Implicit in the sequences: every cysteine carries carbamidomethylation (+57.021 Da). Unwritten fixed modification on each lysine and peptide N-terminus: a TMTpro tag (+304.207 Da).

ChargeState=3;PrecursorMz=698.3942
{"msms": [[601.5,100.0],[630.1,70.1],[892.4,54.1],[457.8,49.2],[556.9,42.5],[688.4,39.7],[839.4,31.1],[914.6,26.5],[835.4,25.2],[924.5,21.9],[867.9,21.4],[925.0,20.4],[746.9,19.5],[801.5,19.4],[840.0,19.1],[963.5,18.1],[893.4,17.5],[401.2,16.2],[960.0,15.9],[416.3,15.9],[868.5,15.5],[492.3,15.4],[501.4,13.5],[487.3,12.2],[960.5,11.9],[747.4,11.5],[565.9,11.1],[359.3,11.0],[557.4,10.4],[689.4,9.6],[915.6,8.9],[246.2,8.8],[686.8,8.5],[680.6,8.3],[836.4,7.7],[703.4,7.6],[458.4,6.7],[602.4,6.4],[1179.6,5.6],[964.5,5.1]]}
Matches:
1) QLAALISEAGFSNAGLAR [0.99]
Monoisotopic mass: 2092.1601 Da | Mass error: +0.3 ppm | Share of listed intensity explained: 78% | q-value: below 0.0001 | Source protein: Putative membrane protein (KY5_2179c, A0A291Q6T7) | Observed mass: 2092.161 Da
Peak annotations:
ion	m/z
y2+	246.2
y3+	359.3
y4+	416.3
y5+	487.3
y7+	688.4
y8+	835.4
y9+	892.4
y10+	963.5
y12+	1179.6
b5+	801.5
b5++	401.2
b6+	914.6
b6++	457.8
b7++	501.4
b8++	565.9
b10++	630.1
b12++	746.9
b14++	839.4
b15++	867.9
b16++	924.5
b17++	960.0
b9++ or y6+	601.5
y7+ M+1	689.4
y8+ M+1	836.4
y9+ M+1	893.4
b6+ M+1	915.6
y10+ M+1	964.5

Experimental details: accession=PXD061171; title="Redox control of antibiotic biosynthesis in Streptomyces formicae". Sampled organism(s): Streptomyces formicae. Sample details: material: whole-cell biomass; medium: SFM agar; time: 5 days growth. Enzyme used for proteolysis: trypsin. Mass spectrometer: Orbitrap Eclipse. Fragmentation method: CID. Fragment tolerance: 0.5 m/z.